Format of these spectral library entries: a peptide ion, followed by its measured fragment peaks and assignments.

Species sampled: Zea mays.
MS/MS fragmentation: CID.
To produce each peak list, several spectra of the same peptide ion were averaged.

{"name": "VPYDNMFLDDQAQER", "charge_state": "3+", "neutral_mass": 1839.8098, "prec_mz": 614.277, "mz": [344.140, 376.143, 415.185, 432.212, 475.208, 490.187, 503.248, 573.219, 589.252, 593.224, 621.223, 631.306, 644.294, 692.300, 694.295, 703.266, 720.291, 729.307, 746.331, 751.265, 768.288, 822.330, 826.316, 839.361, 843.345, 844.335, 850.333, 861.357, 867.359, 956.428, 957.418, 974.440, 980.440, 1095.464], "rel": [7, 7, 9, 28, 6, 13, 57, 6, 37, 7, 21, 44, 19, 11, 5, 9, 100, 12, 57, 10, 20, 4, 6, 22, 12, 19, 13, 93, 60, 7, 8, 35, 9, 10], "ann": ["int LDD", "int PYD", "y3-NH3", "y3", "b4", "int PYDN", "y4", "", "b5", "", "int PYDNM", "y5", "", "a6", "", "b6-NH3", "b6", "y6-NH3", "y6", "", "int PYDNMF", "", "", "a7", "y7-H2O", "y7-NH3", "b7-NH3", "y7", "b7", "y8-H2O", "y8-NH3", "y8", "b8", "b9"]}
Confidence: secure

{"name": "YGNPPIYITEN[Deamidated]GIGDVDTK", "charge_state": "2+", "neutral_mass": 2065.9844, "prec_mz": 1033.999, "mz": [248.156, 308.191, 335.129, 363.182, 415.154, 432.180, 462.248, 471.252, 512.206, 529.232, 577.274, 584.334, 614.320, 625.289, 634.295, 642.315, 747.378, 760.355, 777.383, 788.351, 804.399, 805.380, 818.398, 857.919, 866.924, 890.465, 901.431, 915.933, 918.459, 919.437, 923.945, 929.449, 952.455, 1016.467, 1019.507, 1024.981, 1025.476, 1048.467, 1131.516, 1148.547, 1149.514, 1262.596, 1425.658, 1635.795], "rel": [4, 4, 11, 6, 6, 8, 7, 3, 2, 4, 3, 3, 5, 8, 14, 28, 4, 2, 2, 8, 17, 23, 2, 3, 100, 2, 6, 2, 20, 20, 11, 3, 3, 2, 4, 6, 17, 6, 2, 5, 21, 9, 8, 2], "ann": ["y2", "int PPI", "b3", "y3", "b4-NH3", "b4", "y4", "int PPIY", "b5-NH3", "b5", "y5", "int PPIYI", "a6", "b6-NH3", "y6", "b6", "y7", "", "a7", "b7-NH3", "y8", "b7", "y15++", "y16-H2O++", "y16++", "a8", "b8-NH3", "", "b8", "", "y17++", "", "y18++", "", "b9", "p-H2O++", "p-NH3++", "y10", "b10-NH3", "b10", "y11", "y12", "y13", "y15"]}
Confidence: secure

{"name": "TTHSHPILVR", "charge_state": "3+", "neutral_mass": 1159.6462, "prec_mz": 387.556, "mz": [211.139, 239.108, 257.156, 274.182, 278.118, 298.136, 299.201, 314.129, 316.145, 322.145, 324.222, 326.133, 334.154, 340.156, 344.139, 362.149, 370.237, 391.165, 399.190, 409.175, 427.186, 435.203, 463.198, 470.769, 474.210, 479.773, 483.320, 500.347, 510.330, 518.238, 536.249, 546.233, 548.313, 564.244, 579.387, 580.373, 597.398, 647.375, 699.420, 717.430, 734.456, 803.474, 804.466, 821.486, 831.469], "rel": [4, 4, 5, 6, 3, 4, 5, 9, 3, 5, 6, 12, 3, 6, 5, 6, 7, 3, 3, 6, 8, 4, 3, 5, 3, 6, 4, 49, 3, 5, 7, 6, 3, 5, 3, 9, 100, 2, 3, 3, 26, 4, 4, 33, 5], "ann": ["int PI", "int TH", "y2-NH3", "y2", "", "", "y5++", "", "", "b3-H2O", "int PIL", "", "", "b3", "int HSH-H2O", "int HSH", "y3-NH3", "", "a4", "b4-H2O", "b4", "", "int THSH", "y8-H2O++", "", "y8++", "y4-NH3", "y4", "", "", "a5", "b5-H2O", "", "b5", "", "y5-NH3", "y5", "", "", "y6-NH3", "y6", "y7-H2O", "y7-NH3", "y7", ""]}
Confidence: secure

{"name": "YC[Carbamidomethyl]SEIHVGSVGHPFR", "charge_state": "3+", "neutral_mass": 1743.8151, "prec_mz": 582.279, "mz": [296.101, 307.070, 324.095, 349.111, 359.098, 395.653, 411.120, 419.237, 424.199, 443.132, 467.217, 475.574, 478.253, 490.198, 492.242, 508.208, 528.248, 528.587, 530.774, 546.781, 547.773, 550.687, 556.297, 557.287, 566.286, 567.280, 576.938, 586.272, 603.322, 604.280, 612.558, 613.305, 614.313, 615.835, 627.247, 633.271, 653.239, 658.836, 663.792, 668.343, 681.324, 693.339, 701.327, 702.843, 711.355, 713.379, 721.682, 726.312, 738.340, 782.370, 790.303, 791.311, 791.372, 799.394, 838.436, 848.406, 856.435, 858.448, 859.435, 899.947, 902.473, 955.503, 956.492, 1094.556], "rel": [7, 17, 10, 7, 8, 8, 7, 16, 7, 6, 32, 8, 9, 10, 9, 8, 7, 10, 7, 19, 6, 8, 10, 11, 9, 9, 7, 9, 22, 9, 8, 9, 13, 6, 20, 8, 7, 9, 8, 14, 8, 8, 8, 12, 79, 10, 7, 12, 6, 13, 10, 10, 78, 9, 9, 6, 100, 12, 9, 7, 9, 23, 28, 10], "ann": ["a2", "", "b2", "", "", "b6++", "b3", "y3", "", "", "int SEIH", "", "y9++", "", "", "b9-H2O++", "", "", "", "y10++", "", "", "y4", "", "", "", "", "b11-H2O++", "y11++", "", "", "y5", "", "", "", "", "b5", "y12-H2O++", "b12++", "", "", "", "", "y13-NH3++", "y13++", "", "", "", "", "y7-NH3", "b6", "b6 M+1", "y14++", "y7", "y8-H2O", "", "y8", "", "", "", "", "y9", "y9 M+1", ""]}
Confidence: secure

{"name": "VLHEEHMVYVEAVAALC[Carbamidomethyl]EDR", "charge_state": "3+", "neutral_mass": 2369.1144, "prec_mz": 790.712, "mz": [286.100, 357.134, 377.213, 393.181, 419.184, 438.699, 470.217, 488.234, 502.182, 513.755, 543.266, 562.154, 569.763, 579.211, 599.317, 605.294, 614.272, 617.296, 635.312, 643.330, 657.288, 663.330, 683.817, 692.294, 694.298, 696.363, 696.688, 719.334, 719.702, 745.355, 749.326, 754.885, 758.352, 760.822, 763.330, 768.868, 782.925, 784.294, 785.375, 792.856, 793.348, 804.393, 804.885, 805.375, 825.878, 834.370, 876.397, 880.938, 915.952, 916.452, 933.427, 951.468, 952.955, 983.432, 1005.475, 1008.005, 1043.528, 1046.474, 1068.528, 1080.552, 1133.521, 1138.514, 1180.504, 1282.647], "rel": [33, 86, 15, 13, 17, 22, 26, 46, 10, 11, 10, 11, 26, 40, 19, 17, 13, 14, 17, 14, 13, 13, 79, 42, 13, 11, 12, 91, 24, 23, 16, 12, 13, 12, 45, 38, 11, 10, 12, 33, 28, 15, 15, 12, 12, 100, 15, 12, 30, 44, 30, 93, 10, 12, 20, 66, 56, 13, 31, 11, 24, 18, 12, 11], "ann": ["", "", "", "", "y3", "b7++", "", "b8++", "", "", "", "", "b9++", "y4", "", "", "", "", "", "", "", "", "b11++", "y5", "", "", "", "b12++", "", "b6", "", "", "", "", "y6", "b13++", "", "", "", "", "", "b14++", "b14++ M+1", "b14++ M+2", "", "y7", "b7", "", "", "", "y8", "", "", "", "", "", "", "", "", "", "y10", "b9", "", ""]}
Confidence: secure

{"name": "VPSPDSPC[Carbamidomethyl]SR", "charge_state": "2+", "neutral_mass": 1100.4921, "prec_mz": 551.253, "mz": [284.152, 303.125, 326.181, 361.206, 381.215, 409.667, 420.678, 422.179, 440.241, 444.182, 453.178, 501.198, 501.708, 504.205, 504.265, 519.219, 523.787, 537.546, 542.242, 543.264, 543.727, 544.909, 559.344, 565.258, 581.244, 589.243, 595.221, 606.258, 607.253, 608.253, 613.164, 654.300, 654.623, 659.314, 692.298, 698.276, 721.282, 737.217, 743.356, 746.400, 756.311, 769.318, 773.406, 775.369, 801.343, 811.410, 818.331, 819.226, 821.318, 822.453, 835.398, 840.381, 905.367, 905.468, 906.660, 907.440, 908.414, 915.351, 976.298, 988.140, 996.379, 1002.420], "rel": [8, 5, 9, 2, 4, 21, 2, 15, 8, 13, 7, 4, 37, 7, 6, 10, 4, 2, 14, 8, 8, 10, 3, 3, 3, 7, 2, 37, 11, 14, 5, 8, 4, 3, 4, 6, 38, 5, 8, 5, 4, 5, 6, 3, 4, 1, 100, 7, 4, 6, 6, 4, 57, 3, 3, 6, 2, 4, 5, 2, 3, 6], "ann": ["b3", "", "", "", "b4", "y7++", "", "y3", "", "y8-H2O++", "y8++", "y4-H2O", "y9++", "", "", "y4", "", "", "p-H2O++", "", "", "", "", "b6-H2O", "int PSPDSP", "y5-NH3", "", "y5", "y5 M+1", "", "", "", "", "", "", "", "y6", "", "", "", "", "", "", "", "y7-NH3", "", "y7", "", "", "", "", "b8", "y8", "", "", "", "", "", "", "", "", "y9"]}
Confidence: secure